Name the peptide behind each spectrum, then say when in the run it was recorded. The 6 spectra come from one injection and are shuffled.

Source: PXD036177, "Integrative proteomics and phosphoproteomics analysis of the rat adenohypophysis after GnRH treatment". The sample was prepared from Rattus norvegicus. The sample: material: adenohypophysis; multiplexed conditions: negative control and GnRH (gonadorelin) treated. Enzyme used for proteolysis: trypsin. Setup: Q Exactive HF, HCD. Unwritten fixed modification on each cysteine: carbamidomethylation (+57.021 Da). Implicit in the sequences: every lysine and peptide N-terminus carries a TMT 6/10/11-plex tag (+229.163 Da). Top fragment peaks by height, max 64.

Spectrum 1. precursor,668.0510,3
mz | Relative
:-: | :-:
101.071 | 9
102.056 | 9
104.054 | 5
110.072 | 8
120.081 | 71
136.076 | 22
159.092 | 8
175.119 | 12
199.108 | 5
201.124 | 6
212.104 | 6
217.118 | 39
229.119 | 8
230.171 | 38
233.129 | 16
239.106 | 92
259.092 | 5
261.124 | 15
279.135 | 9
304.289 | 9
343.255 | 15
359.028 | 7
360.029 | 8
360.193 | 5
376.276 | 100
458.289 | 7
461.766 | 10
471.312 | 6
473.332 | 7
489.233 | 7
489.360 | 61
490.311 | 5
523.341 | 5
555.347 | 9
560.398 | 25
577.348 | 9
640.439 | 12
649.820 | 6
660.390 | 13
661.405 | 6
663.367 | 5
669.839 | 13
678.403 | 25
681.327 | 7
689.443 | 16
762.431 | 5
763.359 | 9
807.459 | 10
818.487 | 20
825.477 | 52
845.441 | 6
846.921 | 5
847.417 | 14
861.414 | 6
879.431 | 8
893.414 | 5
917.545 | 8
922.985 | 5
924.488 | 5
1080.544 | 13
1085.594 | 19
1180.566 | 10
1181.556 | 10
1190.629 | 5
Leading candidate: SFLTFPYVEEAIK (0.99)
Fragment matches:
imm E	102.056
imm F	120.081
imm Y	136.076
int. VE-CO	201.124
int. VE	229.119
intact tag	230.171
int. PY-CO	233.129
int. EE	259.092
int. PY	261.124
int. PYV	360.193
y1	376.276
int. PYVE	489.233
y2	489.360
y3	560.398
b3	577.348
b4-H2O	660.390
b4	678.403
y4	689.443
b5-H2O	807.459
y5	818.487
b5	825.477
y6	917.545
b7	1085.594
Elution time: 52.7 minutes

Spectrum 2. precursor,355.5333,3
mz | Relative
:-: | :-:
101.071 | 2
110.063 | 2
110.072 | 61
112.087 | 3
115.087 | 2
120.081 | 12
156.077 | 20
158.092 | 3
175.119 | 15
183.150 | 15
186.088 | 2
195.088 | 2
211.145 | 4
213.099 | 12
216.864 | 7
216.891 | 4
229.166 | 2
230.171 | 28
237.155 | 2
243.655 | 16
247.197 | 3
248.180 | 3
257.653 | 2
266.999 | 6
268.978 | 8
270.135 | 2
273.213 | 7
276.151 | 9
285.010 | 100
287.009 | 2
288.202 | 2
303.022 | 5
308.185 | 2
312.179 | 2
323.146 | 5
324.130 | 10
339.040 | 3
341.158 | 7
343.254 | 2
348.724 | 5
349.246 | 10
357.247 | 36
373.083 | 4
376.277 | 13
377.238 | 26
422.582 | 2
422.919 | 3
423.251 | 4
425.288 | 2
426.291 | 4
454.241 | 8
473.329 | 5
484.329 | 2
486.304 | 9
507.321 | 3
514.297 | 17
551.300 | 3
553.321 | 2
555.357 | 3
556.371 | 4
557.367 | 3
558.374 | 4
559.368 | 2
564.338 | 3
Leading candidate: FHPIQGH (0.99)
Fragment matches:
imm Q	101.071
imm H	110.072
imm F	120.081
y1	156.077
y2-H2O	195.088
y2	213.099
intact tag	230.171
b2^2+	257.653
y5^2+	276.151
y3-H2O	323.146
y3-NH3	324.130
y3	341.158
a1	349.246
b1	377.238
y4	454.241
a2	486.304
b2	514.297
y5	551.300
Elution time: 18.8 minutes

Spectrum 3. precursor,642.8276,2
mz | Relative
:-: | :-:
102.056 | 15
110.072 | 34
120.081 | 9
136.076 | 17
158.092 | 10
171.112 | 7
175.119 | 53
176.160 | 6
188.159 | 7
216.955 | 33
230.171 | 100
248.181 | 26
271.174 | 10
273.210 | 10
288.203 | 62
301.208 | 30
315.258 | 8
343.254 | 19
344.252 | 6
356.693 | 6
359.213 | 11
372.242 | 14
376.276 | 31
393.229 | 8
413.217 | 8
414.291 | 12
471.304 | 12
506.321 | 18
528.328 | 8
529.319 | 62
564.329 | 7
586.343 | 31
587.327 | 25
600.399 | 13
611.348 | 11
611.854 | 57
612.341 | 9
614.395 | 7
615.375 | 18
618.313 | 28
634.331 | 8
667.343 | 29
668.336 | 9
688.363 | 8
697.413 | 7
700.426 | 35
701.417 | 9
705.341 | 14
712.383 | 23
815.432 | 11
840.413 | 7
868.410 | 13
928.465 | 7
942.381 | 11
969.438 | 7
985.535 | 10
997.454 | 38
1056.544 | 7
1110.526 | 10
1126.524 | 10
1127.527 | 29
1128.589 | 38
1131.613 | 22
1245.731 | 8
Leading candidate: LCDSYEIR (0.99)
Fragment matches:
imm E	102.056
imm Y	136.076
y1-NH3	158.092
y1	175.119
intact tag	230.171
y2-NH3	271.174
y2	288.203
a1	315.258
b1	343.254
b3	618.313
y5	667.343
b4	705.341
a5	840.413
b5	868.410
b6	997.454
b7	1110.526
Elution time: 29.9 minutes

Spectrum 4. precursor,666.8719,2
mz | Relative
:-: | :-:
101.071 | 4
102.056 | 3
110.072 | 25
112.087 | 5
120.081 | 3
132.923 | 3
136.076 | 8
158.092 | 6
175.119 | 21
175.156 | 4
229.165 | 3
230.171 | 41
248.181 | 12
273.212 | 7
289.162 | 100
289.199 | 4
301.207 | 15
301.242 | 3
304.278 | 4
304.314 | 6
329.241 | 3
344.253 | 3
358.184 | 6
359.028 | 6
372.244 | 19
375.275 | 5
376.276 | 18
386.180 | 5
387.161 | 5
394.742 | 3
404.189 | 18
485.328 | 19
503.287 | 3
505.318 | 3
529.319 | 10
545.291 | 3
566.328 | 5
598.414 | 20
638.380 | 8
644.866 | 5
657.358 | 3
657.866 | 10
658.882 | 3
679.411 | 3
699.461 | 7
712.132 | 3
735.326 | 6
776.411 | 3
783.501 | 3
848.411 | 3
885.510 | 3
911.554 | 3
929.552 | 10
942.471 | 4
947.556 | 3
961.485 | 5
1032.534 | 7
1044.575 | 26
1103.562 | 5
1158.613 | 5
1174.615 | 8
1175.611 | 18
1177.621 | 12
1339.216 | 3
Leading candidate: AALITTEN[Deamidated]GGR (0.99)
Fragment matches:
imm E	102.056
imm R-NH3	112.087
y1-NH3	158.092
y1	175.119
intact tag	230.171
a1	273.212
y3	289.162
b1	301.207
a2	344.253
b2	372.244
y4-H2O	386.180
y4-NH3	387.161
y4	404.189
b3	485.328
b4	598.414
p-H2O^2+	657.866
b5	699.461
y7	735.326
y8	848.411
b7	929.552
y10	1032.534
b8	1044.575
b10	1158.613
Elution time: 26.4 minutes

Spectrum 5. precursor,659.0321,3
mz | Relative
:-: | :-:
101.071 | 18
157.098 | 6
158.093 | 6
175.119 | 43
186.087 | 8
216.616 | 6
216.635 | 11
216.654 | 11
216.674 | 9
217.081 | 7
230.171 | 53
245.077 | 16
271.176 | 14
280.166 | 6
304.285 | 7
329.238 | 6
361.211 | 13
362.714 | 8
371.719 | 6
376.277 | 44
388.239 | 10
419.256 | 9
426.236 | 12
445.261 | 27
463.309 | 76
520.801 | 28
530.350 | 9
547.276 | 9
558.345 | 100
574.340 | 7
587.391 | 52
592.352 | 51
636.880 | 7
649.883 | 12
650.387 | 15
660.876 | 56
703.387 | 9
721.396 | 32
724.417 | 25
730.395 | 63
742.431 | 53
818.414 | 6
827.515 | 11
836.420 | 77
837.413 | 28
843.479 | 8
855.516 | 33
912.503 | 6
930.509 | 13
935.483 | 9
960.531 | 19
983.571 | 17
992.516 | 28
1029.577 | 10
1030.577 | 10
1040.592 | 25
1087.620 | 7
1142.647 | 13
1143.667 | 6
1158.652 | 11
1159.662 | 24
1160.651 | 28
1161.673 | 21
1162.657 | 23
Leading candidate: SQLPSLQGVDEESK (0.99)
Fragment matches:
imm Q	101.071
int. GV	157.098
int. QG-CO	158.093
int. QG	186.087
int. ES	217.081
intact tag	230.171
int. DE	245.077
y1	376.277
int. QLPS	426.236
b2	445.261
y2	463.309
a3	530.350
b3	558.345
y3-H2O	574.340
y3	592.352
y4-H2O	703.387
y4	721.396
b5-H2O	724.417
b5	742.431
y5-H2O	818.414
a6	827.515
y5	836.420
b6	855.516
y6	935.483
b7	983.571
y7	992.516
b8	1040.592
Elution time: 37.5 minutes

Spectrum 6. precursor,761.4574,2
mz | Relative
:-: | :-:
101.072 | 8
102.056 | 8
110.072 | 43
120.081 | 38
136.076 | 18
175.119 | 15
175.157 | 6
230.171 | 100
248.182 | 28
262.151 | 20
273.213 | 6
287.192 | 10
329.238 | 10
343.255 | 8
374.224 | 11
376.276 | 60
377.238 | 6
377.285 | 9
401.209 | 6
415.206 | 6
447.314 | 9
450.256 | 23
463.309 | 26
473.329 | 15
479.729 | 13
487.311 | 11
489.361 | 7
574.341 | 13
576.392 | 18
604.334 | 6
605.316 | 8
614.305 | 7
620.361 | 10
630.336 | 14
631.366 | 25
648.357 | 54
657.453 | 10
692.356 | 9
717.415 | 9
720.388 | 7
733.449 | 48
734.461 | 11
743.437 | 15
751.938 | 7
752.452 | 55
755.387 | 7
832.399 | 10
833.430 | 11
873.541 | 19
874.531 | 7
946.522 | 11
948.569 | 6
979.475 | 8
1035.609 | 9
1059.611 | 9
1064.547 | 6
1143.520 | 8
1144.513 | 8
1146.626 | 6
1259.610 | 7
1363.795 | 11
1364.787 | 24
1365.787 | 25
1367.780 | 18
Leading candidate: GSLSGW[Oxidation]ILSK (0.90)
Fragment matches:
intact tag	230.171
b1	287.192
b2	374.224
y1	376.276
y2	463.309
b3	487.311
b4	574.341
y3	576.392
b5	631.366
p-H2O^2+	752.452
b6	833.430
y5-H2O	873.541
y5-NH3	874.531
b7	946.522
y6	948.569
y7	1035.609
b8	1059.611
b9	1146.626
Elution time: 45.5 minutes